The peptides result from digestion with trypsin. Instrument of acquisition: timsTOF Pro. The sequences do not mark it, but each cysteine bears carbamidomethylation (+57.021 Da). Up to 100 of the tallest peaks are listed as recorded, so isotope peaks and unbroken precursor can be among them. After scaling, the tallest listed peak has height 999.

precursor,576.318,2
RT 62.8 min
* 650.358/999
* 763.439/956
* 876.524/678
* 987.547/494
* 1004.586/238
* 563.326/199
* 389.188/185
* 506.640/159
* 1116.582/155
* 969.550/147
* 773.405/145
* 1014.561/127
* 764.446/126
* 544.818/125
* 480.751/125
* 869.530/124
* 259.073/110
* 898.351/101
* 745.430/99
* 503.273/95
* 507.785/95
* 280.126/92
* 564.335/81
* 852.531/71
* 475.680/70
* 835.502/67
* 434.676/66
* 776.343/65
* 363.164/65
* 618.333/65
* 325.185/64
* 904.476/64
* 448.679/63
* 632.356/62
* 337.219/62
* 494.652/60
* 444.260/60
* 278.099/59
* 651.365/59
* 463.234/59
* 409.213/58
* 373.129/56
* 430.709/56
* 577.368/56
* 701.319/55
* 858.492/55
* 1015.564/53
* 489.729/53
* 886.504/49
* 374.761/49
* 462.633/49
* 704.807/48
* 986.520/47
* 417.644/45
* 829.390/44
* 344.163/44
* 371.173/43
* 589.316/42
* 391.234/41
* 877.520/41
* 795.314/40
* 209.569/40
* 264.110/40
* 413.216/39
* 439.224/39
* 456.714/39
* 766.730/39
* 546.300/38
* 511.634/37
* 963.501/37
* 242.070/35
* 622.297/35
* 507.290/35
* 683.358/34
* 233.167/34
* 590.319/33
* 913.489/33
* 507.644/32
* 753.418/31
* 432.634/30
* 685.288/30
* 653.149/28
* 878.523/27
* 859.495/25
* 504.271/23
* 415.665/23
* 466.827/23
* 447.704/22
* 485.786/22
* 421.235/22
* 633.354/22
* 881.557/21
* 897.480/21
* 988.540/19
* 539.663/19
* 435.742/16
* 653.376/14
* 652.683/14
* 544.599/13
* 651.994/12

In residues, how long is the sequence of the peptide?
Its length is 9 residues.

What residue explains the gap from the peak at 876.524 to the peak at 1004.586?
Gap: 128.062 | Match: glutamine (Q) | Residue mass: 128.059

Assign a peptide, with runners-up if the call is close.
M[Oxidation]QLLSQFLR - 99%

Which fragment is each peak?
259.07 b2-NH3; 325.19 b3-CH4SO; 363.16 int. SQF; 371.17 b3-H2O; 546.30 y4-NH3; 563.33 y4; 650.36 y5; 651.37 y5+i; 745.43 y6-H2O; 763.44 y6; 764.45 y6+i; 876.52 y7; 877.52 y7+i; 878.52 y7+2i; 987.55 y8-NH3; 1004.59 y8